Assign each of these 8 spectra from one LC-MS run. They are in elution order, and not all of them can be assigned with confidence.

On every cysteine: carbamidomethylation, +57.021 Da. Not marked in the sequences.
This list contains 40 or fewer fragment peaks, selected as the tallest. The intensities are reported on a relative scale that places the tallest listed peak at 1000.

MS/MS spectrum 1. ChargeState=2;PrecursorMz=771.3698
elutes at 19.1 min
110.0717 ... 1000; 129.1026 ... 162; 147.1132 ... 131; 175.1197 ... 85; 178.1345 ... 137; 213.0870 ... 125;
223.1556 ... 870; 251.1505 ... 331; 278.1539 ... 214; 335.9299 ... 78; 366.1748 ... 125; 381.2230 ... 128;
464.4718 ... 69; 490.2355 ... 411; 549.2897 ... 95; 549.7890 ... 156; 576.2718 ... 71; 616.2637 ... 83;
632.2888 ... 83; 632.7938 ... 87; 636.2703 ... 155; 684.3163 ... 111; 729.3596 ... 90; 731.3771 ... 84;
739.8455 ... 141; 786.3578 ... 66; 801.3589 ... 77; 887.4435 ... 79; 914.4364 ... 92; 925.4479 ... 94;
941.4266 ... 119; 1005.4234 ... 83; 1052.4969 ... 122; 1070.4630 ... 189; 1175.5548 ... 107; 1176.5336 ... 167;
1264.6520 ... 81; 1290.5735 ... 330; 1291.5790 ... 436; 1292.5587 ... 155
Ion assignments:
147.1132,y1+
278.1539,y2+
490.2355,y4+
684.3163,y6+
925.4479,y8+
1175.5548,y10+
1290.5735,y11+
251.1505,b2+
366.1748,b3+
616.2637,b5+
729.3596,b6+
914.4364,b8+
632.2888,b11++
129.1026,y1-H2O+
223.1556,a2+
213.0870,internal PD
110.0717,imm. H
632.7938,b11++ isotope
1291.5790,y11+ isotope
Proposed peptide: HIDSYLQGHPDMK selected as M+1 (confidence 99%)
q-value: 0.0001; Neutral mass: 1540.725 Da (M+1 peak); Residues the ladder does not order: H1-I2, S4-Y5, P10-D11

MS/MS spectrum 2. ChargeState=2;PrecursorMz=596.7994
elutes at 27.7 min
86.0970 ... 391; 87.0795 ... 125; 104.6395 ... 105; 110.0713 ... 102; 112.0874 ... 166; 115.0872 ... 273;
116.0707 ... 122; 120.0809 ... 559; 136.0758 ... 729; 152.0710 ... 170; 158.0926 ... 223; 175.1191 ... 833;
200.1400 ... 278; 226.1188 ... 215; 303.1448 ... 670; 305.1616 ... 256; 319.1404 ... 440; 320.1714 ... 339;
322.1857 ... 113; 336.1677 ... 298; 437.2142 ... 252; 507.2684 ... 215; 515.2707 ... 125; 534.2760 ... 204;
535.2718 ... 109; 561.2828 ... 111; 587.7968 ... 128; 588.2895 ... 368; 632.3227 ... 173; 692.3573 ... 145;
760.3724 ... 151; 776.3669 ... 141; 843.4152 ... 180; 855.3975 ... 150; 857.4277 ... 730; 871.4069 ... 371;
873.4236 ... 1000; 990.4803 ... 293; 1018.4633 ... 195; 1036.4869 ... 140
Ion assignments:
175.1191,y1+
322.1857,y2+
632.3227,y4+
760.3724,y5+
873.4236,y6+
437.2142,y6++
515.2707,y7++
320.1714,b2+
561.2828,b4+
871.4069,b6+
1018.4633,b7+
158.0926,y1-NH3+
305.1616,y2-NH3+
303.1448,b2-NH3+
843.4152,a6+
990.4803,a7+
587.7968,precursor-H2O++
588.2895,precursor-NH3++
112.0874,imm. R-NH3
120.0809,imm. F
136.0758,imm. Y
Proposed peptide: YRP(ox)QFYFR (confidence 70%)
Neutral mass: 1191.584 Da

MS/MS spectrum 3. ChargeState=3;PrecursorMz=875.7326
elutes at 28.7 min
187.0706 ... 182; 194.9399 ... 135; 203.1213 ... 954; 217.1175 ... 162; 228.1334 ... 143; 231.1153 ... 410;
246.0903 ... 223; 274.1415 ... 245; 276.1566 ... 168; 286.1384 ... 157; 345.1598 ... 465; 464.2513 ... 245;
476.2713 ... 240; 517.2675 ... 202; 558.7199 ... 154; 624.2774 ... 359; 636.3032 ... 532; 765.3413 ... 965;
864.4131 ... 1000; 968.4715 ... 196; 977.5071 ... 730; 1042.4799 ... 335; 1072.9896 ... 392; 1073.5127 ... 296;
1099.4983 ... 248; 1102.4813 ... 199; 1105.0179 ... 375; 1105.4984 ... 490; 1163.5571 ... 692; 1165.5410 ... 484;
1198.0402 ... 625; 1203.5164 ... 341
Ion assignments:
276.1566,y2+
476.2713,y4+
636.3032,y5+
765.3413,y6+
864.4131,y7+
977.5071,y8+
1163.5571,y10+
231.1153,b2+
345.1598,b3+
1203.5164,b10+
624.2774,b6-H2O+
203.1213,a2+
187.0706,internal GE
246.0903,internal MN
Proposed peptide: VMNAPERM(ox)EEEQGEIVECSIEK selected as M+2 (confidence 80%); VMNAP(ox)ERMEEEQGEIVECSIEK selected as M+2 (confidence 5%)
The peaks do not settle the modification site.
Neutral mass: 2624.176 Da (M+2 peak)

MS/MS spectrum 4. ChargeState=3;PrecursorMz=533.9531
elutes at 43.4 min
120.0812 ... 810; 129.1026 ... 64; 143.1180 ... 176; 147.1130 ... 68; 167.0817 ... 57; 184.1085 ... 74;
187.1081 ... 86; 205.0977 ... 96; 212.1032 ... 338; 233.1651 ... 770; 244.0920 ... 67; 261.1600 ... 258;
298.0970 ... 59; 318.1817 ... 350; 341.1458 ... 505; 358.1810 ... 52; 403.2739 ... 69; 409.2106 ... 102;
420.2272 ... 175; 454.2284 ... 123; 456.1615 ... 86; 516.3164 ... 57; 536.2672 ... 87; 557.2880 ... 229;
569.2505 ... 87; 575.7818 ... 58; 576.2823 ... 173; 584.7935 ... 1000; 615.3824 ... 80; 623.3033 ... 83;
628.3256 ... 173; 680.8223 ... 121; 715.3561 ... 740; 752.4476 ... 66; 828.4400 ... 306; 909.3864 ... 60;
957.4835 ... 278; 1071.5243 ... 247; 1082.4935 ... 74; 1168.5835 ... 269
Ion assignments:
147.1130,y1+
420.2272,y3+
557.2880,y4+
628.3256,y5+
715.3561,y6+
358.1810,y6++
828.4400,y7+
957.4835,y8+
1071.5243,y9+
536.2672,y9++
1168.5835,y10+
584.7935,y10++
261.1600,b2+
318.1817,b3+
129.1026,y1-H2O+
576.2823,y10-NH3++
233.1651,a2+
184.1085,internal PN-CO
205.0977,internal FG
212.1032,internal PN
244.0920,internal NE
298.0970,internal HC
341.1458,internal PNE
454.2284,internal LPNE
120.0812,imm. F
Proposed peptide: LFGLPNEISAHCLK selected as M+1 (confidence 99%)
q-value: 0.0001; Neutral mass: 1598.837 Da (M+1 peak); Residues the ladder does not order: L1-F2, C12-L13

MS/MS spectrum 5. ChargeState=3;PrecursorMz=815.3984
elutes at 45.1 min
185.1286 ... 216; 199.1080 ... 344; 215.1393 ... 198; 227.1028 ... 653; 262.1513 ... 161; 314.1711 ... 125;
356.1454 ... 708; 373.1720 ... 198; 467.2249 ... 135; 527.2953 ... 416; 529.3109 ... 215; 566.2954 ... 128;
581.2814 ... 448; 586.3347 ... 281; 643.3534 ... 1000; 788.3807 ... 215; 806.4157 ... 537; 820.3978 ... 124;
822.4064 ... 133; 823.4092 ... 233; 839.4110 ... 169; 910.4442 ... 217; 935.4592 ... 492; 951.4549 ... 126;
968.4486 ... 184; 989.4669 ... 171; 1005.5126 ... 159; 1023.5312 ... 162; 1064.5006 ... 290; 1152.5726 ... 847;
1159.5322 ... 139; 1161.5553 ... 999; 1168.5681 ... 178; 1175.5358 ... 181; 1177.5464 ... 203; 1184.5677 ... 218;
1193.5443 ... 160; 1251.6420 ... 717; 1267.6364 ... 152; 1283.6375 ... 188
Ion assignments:
262.1513,y2+
529.3109,y5+
586.3347,y6+
643.3534,y7+
806.4157,y8+
935.4592,y9+
1064.5006,y10+
1161.5553,y11+
581.2814,y11++
185.1286,b2+
314.1711,b3+
1184.5677,b10+
1283.6375,b11+
199.1080,internal PE-CO
227.1028,internal PE
356.1454,internal PEE
Proposed peptide: AIEM(ox)QLH(ox)SLEVPEEYGGPGLSR (confidence 35%)
Neutral mass: 2443.173 Da

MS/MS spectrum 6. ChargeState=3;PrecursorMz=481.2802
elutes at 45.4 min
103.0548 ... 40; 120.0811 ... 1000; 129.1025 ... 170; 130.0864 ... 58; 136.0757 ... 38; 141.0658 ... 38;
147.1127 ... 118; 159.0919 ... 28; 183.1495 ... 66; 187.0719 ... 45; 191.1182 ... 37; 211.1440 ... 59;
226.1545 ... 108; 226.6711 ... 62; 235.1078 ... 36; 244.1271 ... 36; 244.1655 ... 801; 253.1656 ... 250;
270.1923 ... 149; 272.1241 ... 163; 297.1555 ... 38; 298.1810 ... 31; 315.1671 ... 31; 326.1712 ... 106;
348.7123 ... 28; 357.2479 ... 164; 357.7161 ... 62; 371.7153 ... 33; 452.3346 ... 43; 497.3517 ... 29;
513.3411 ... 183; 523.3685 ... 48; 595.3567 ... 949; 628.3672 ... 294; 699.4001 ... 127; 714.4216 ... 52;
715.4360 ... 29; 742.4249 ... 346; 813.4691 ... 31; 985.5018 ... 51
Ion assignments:
147.1127,y1+
244.1655,y2+
357.2479,y3+
513.3411,y5+
628.3672,y6+
699.4001,y7+
270.1923,b2+
595.3567,b5+
298.1810,b5++
742.4249,b6+
371.7153,b6++
813.4691,b7+
985.5018,b9+
129.1025,y1-H2O+
130.0864,y1-NH3+
226.1545,y2-H2O+
253.1656,b2-NH3+
183.1495,internal PL-CO
187.0719,internal AD
211.1440,internal PL
272.1241,internal DGV
326.1712,internal PLD
120.0811,imm. F
Proposed peptide: IRPLDFADGVLPK selected as M+1 (confidence 99%)
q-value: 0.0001; Neutral mass: 1440.819 Da (M+1 peak); Residues the ladder does not order: I1-R2, P3-D5

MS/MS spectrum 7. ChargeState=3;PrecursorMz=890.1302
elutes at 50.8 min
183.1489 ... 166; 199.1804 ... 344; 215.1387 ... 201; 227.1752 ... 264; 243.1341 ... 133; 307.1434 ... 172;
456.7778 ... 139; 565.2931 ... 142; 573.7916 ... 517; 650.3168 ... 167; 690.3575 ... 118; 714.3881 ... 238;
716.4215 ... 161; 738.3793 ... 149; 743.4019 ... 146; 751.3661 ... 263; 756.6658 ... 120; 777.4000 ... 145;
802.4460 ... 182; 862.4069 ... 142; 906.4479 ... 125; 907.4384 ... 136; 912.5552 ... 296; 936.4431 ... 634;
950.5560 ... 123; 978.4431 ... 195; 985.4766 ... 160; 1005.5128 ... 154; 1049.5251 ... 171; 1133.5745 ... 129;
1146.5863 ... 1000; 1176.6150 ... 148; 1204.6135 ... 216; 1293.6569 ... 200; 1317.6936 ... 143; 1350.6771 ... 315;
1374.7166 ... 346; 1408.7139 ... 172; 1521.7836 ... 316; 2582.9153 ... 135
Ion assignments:
307.1434,y2+
650.3168,y5+
751.3661,y6+
936.4431,y8+
1049.5251,y9+
1146.5863,y10+
573.7916,y10++
1293.6569,y11+
1350.6771,y12+
227.1752,b2+
906.4479,b8+
1005.5128,b9+
1133.5745,b11+
1204.6135,b12+
1317.6936,b13+
1374.7166,b14+
1521.7836,b15+
199.1804,a2+
1176.6150,a12+
215.1387,internal TL
243.1341,internal LE
Proposed peptide: LLEGCPVHVGAAIGFPLGQTTLECK selected as M+1 (confidence 99%)
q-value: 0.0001; Neutral mass: 2667.369 Da (M+1 peak); Residues the ladder does not order: E3-H8, G10-A11, G18-Q19, T21-E23, C24-K25

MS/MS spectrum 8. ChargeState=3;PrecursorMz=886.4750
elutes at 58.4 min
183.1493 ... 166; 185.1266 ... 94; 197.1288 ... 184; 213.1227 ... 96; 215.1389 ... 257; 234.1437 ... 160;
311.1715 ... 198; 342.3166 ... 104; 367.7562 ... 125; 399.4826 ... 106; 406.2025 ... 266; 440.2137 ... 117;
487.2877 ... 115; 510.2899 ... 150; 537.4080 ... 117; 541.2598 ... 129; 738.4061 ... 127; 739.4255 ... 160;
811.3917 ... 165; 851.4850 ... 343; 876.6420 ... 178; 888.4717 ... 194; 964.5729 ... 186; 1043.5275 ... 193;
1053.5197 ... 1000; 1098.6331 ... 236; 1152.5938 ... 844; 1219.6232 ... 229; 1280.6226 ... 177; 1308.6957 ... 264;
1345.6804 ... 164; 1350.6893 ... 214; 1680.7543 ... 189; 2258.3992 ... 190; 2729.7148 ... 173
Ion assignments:
234.1437,y2+
510.2899,y4+
738.4061,y6+
851.4850,y7+
964.5729,y8+
1308.6957,y11+
1053.5197,b9+
1152.5938,b10+
311.1715,y5-H2O++
215.1389,a2+
197.1288,internal VP
440.2137,internal PVNE
541.2598,internal PVNET
Proposed peptide: ELPAREEIDVPVNETLIVELYSK selected as M+1 (confidence 90%)
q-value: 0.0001; Neutral mass: 2656.403 Da (M+1 peak); Residues the ladder does not order: E1-D9, P11-V12, N13-T15, V18-E19, L20-Y21, S22-K23

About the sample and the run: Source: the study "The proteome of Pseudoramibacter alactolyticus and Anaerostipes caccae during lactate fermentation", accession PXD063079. The study's record names Anaerostipes caccae and Pseudoramibacter alactolyticus. Proteomics of the chain-elongating bacteria Pseudoramibacter alactolyticus and Anaerostipes caccae grown on lactate with added acetate. For P. alactolyticus, the effect of leaving out acetate on the soluble proteome was also tested by comparing cultures grown on lactate with and without acetate. Experimental condition: material: cells; time: mid-exponential phase. Proteolytic enzyme: trypsin. Spectra from Q Exactive, fragmentation method HCD.